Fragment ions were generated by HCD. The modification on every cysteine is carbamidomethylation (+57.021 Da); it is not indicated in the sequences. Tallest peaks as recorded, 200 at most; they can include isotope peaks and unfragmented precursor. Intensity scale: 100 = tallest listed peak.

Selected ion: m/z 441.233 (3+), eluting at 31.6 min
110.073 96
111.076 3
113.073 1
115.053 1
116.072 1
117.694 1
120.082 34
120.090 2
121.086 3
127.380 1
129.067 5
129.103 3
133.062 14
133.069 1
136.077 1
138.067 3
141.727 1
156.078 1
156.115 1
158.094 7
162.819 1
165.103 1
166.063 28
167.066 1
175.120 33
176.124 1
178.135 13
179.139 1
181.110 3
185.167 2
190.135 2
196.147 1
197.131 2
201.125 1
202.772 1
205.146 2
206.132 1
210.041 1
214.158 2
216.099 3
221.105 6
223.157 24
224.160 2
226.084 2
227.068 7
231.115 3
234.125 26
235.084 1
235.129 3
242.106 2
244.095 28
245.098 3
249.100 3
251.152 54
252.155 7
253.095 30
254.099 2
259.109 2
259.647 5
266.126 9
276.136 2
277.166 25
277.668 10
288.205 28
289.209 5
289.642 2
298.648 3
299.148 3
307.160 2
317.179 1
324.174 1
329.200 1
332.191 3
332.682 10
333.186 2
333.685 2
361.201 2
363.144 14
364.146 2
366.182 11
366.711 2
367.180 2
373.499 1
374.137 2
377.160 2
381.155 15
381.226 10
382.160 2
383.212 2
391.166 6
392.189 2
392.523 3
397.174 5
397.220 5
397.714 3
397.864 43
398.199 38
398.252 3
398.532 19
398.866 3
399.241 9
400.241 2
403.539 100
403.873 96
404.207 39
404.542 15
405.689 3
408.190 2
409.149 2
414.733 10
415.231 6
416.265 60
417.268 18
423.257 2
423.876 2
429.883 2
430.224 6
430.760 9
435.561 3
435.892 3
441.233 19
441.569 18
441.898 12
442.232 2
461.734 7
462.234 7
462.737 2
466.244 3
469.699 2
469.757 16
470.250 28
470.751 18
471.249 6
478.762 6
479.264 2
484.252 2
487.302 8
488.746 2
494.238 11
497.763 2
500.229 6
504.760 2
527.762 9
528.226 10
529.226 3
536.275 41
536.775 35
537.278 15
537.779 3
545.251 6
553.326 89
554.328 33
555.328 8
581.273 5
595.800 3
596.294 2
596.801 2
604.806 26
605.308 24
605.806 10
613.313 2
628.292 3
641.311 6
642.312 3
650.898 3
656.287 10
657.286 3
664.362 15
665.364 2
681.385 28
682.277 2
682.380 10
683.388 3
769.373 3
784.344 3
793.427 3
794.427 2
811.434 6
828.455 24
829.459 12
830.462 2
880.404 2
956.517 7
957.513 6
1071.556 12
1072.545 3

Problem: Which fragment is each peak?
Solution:
175.12	y1 +R
288.21	y2 +L
416.27	y3 +Q
553.33	y4 +H
277.17	y4(2+)
681.39	y5 +Q
828.46	y6 +F
414.73	y6(2+)
956.52	y7 +Q
478.76	y7(2+)
536.28	y8(2+) +D
604.81	y9(2+) +H
403.54	y9(3+)
251.15	b2 +LH
366.18	b3 +D
494.24	b4 +Q
641.31	b5 +F
769.37	b6 +Q
158.09	y1-NH3
398.25	y3-H2O
399.24	y3-NH3
664.36	y5-NH3
332.68	y5-NH3(2+)
811.43	y6-NH3
470.25	y7-NH3(2+)
527.76	y8-NH3(2+)
595.80	y9-H2O(2+)
596.29	y9-NH3(2+)
223.16	a2
466.24	a4
613.31	a5
435.56	prec-NH3(3+)
441.23	prec(3+)
216.10	internal-DQ-CO
244.10	internal-DQ
253.10	internal-HD
266.13	internal-QH
276.14	internal-QF
381.16	internal-HDQ
391.17	internal-DQF
528.23	internal-HDQF
110.07	Imm-H
120.08	Imm-F
111.08	Imm-H iso1
121.09	Imm-F iso1
176.12	y1 iso1
224.16	a2 iso1
245.10	internal-DQ iso1
252.16	b2 iso1
254.10	internal-HD iso1
277.67	y4(2+) iso1
289.21	y2 iso1
333.19	y5-NH3(2+) iso1
382.16	internal-HDQ iso1
400.24	y3-NH3 iso1
403.87	y9(3+) iso1
404.21	y9(3+) iso2
404.54	y9(3+) iso3
415.23	y6(2+) iso1
417.27	y3 iso1
435.89	prec-NH3(3+) iso1
441.57	prec(3+) iso1
470.75	y7-NH3(2+) iso1
471.25	y7-NH3(2+) iso2
479.26	y7(2+) iso1
529.23	internal-HDQF iso1
536.78	y8(2+) iso1
537.28	y8(2+) iso2
537.78	y8(2+) iso3
554.33	y4 iso1
555.33	y4 iso2
596.80	y9-NH3(2+) iso1
605.31	y9(2+) iso1
605.81	y9(2+) iso2
642.31	b5 iso1
665.36	y5-NH3 iso1
829.46	y6 iso1
830.46	y6 iso2
957.51	y7 iso1

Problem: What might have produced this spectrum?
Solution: LHDQFQHQLR
Chance of being right: 0.99
Other contenders: none in contention